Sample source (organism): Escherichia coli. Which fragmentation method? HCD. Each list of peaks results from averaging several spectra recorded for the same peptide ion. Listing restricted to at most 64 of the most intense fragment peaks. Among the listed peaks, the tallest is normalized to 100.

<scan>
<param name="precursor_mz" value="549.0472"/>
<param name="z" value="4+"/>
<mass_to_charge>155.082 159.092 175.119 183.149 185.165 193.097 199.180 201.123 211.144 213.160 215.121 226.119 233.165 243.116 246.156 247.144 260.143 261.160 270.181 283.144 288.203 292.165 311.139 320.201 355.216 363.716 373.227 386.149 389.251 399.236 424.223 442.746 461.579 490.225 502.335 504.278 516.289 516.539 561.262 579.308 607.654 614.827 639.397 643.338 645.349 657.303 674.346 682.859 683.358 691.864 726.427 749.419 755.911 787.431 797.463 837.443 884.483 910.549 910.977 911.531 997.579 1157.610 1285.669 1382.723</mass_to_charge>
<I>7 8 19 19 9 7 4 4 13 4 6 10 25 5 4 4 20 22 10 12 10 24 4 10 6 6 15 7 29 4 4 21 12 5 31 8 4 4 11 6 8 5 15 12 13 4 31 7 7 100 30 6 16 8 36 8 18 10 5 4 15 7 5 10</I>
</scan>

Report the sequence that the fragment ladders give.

In neutral form, the 4+ precursor at m/z 549.0472 has a mass of 2192.160 Da.

Reading from the C-terminal end, the y series starts at water plus a proton (19.018):
y1 175.119: +156.101 = R
y2 288.203: +113.084 = L/I
y3 389.251: +101.048 = T
y4 502.335: +113.084 = L/I
y5 639.397: +137.062 = H
y6 726.427: +87.030 = S
y7 797.463: +71.036 = A
y8 910.549: +113.086 = L/I
y9 997.579: +87.030 = S
y ion 1157.610: +160.031 = a gap (could be C + G, in either order)
y ion 1285.669: +128.059 = a gap (could be Q, or A + G, in either order)
y ion 1382.723: +97.054 = P
From the last y ion up to MH+: 810.44 = a stretch that the mass alone does not identify

Beginning at a proton (1.007), read the b ions from the N-terminus:
b2 260.143: +259.136 = a gap (could be K + M, in either order)
b3 373.227: +113.084 = L/I
b5 683.358: +310.131 = a gap (could be F + Y, in either order)

Given the precursor mass, the b ion at 683.358 and the y ion at 1382.723 break bonds that are 128.09 apart: K

Together the steps give {259.136}L{310.131}KP{128.059}{160.031}SLASHLTLR, with each open stretch written as its mass. I and L are not distinguished.

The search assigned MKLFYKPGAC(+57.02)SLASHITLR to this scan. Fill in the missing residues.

MK weighs 259.135, for the gap of 259.136.
FY weighs 310.132, for the gap of 310.131.
GA weighs 128.059, for the gap of 128.059.
C(+57.02) weighs 160.031, for the gap of 160.031.
Total: 2192.160 Da calculated, 2192.160 Da from the precursor.

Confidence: confident, 99%
Labelled peaks:
155.082 → internal-PG
175.119 → y1
201.123 → internal-SL
226.119 → internal-PGA
233.165 → internal-LF-CO
243.116 → b2-NH3
260.143 → b2
261.160 → internal-LF
283.144 → internal-FY-CO
288.203 → y2
292.165 → internal-YK
311.139 → internal-FY
320.201 → y5++
355.216 → b3-H2O
363.716 → y6++
373.227 → b3
386.149 → internal-PGAC(+57.02)
389.251 → y3
399.236 → y7++
424.223 → internal-LFY
461.579 → y13+++
502.335 → y4
504.278 → y14+++
516.289 → y18++++
516.539 → y18++++ iso1
579.308 → y10++
607.654 → y16+++
614.827 → y11++
639.397 → y5
643.338 → y12++
645.349 → y17+++
682.859 → y13-H2O++
683.358 → b5
691.864 → y13++
726.427 → y6
755.911 → y14++
797.463 → y7
837.443 → y15++
910.549 → y8
910.977 → y16++
997.579 → y9
1157.610 → y10
1285.669 → y12
1382.723 → y13